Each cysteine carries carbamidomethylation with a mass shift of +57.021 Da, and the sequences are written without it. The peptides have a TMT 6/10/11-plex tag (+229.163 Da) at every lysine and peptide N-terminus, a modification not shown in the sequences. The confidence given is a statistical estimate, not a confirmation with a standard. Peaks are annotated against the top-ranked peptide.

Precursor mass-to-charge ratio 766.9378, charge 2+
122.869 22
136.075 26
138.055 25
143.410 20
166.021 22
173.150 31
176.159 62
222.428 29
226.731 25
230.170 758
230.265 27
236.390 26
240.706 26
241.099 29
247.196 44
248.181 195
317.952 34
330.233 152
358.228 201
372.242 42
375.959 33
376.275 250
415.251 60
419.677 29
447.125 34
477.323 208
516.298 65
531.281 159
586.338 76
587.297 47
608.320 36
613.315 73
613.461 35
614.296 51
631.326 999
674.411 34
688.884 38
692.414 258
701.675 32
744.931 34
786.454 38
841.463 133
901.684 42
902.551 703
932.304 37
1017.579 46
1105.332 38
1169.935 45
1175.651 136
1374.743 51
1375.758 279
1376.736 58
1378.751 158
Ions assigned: {"y1": 376.275, "y2": 477.323, "y4": 692.414, "y6": 902.551, "y7": 1017.579, "y9": 1175.651, "b1": 358.228, "b2": 415.251, "b3": 516.298, "b4": 631.326, "b6": 841.463, "b4-H2O": 613.315, "b4-NH3": 614.296, "a1": 330.233, "whole tag": 230.170}
Match: QGTDPISQTK - 99%
PTMs: only the fixed ones; Monoisotopic mass: 1531.8612 Da; Protein match: Kinesin light chain 4 (KLC4, Q9NSK0); Residues: 496-505; Measured neutral mass: 1531.861 Da; Residues whose order the peaks leave open: P5-I6, S7-Q8

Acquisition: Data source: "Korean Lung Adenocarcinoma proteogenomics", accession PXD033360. The material is from Homo sapiens. Peptides were generated by digestion with trypsin. MS instrument: Q Exactive | fragmentation: HCD.